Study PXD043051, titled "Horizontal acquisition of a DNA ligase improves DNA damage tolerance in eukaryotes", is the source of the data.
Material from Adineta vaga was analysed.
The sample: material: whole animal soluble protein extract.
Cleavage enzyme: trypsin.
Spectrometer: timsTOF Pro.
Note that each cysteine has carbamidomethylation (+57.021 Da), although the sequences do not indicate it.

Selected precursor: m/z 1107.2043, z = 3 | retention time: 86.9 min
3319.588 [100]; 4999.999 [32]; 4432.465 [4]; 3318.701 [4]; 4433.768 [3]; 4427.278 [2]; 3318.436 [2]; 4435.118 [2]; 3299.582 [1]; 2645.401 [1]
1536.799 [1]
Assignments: 1536.799 (b13+), 3319.588 (prec+)
Top candidate: ARVDEFPLCVHLVSDEYEQLSSEALEAGR
Match confidence: toss-up, 60%
Next best: anything else - toss-up, 40%